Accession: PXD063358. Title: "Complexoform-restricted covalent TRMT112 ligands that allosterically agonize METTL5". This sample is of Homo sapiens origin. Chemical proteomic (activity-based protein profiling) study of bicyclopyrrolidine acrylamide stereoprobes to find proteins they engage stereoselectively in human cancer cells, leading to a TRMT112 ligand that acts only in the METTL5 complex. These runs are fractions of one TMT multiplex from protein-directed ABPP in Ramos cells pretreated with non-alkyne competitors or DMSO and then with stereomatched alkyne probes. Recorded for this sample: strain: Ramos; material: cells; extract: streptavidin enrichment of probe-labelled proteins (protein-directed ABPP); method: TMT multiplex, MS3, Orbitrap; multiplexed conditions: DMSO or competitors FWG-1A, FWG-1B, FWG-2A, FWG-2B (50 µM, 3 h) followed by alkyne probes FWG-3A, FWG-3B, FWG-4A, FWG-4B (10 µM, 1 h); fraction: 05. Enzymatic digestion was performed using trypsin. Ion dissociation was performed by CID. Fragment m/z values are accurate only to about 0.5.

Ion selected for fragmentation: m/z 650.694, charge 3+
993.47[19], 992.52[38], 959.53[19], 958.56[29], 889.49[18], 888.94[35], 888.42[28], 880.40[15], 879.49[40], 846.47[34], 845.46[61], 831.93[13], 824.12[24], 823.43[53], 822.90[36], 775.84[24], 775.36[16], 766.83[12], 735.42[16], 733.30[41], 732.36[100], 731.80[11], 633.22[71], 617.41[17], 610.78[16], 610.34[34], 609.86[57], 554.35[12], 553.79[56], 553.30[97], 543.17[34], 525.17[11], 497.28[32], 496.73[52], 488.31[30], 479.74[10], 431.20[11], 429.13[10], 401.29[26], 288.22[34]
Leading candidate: (tmtpro)-TDDVSGIILDESLLR
Posterior probability: 99%
Not ruled out: n/a
Formula: C78[13C]7H145N19[15N]2O30
Calculated monoisotopic mass: 1949.0642 Da
Explained intensity: 66%
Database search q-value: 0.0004
Order not shown by the fragments: T1-V4, S5-G6
Matched peaks:
993.47[19] <b7 isotope>, 992.52[38] <b7>, 959.53[19] <y8 isotope>, 958.56[29] <y8>, 889.49[18] <none>, 888.94[35] <b14++>, 888.42[28] <none>, 880.40[15] <b6 isotope>, 879.49[40] <b6>, 846.47[34] <y7 isotope>, 845.46[61] <y7>, 831.93[13] <b13++>, 824.12[24] <none>, 823.43[53] <none>, 822.90[36] <b13-H2O++>, 775.84[24] <b12++>, 775.36[16] <none>, 766.83[12] <none>, 735.42[16] <b4>, 733.30[41] <y6 isotope>, 732.36[100] <y6>, 731.80[11] <b11++>, 633.22[71] <none>, 617.41[17] <y5>, 610.78[16] <none>, 610.34[34] <none>, 609.86[57] <b9++>, 554.35[12] <none>, 553.79[56] <none>, 553.30[97] <b8++>, 543.17[34] <none>, 525.17[11] <none>, 497.28[32] <none>, 496.73[52] <b7++>, 488.31[30] <y4>, 479.74[10] <y8++>, 431.20[11] <none>, 429.13[10] <none>, 401.29[26] <y3>, 288.22[34] <y2>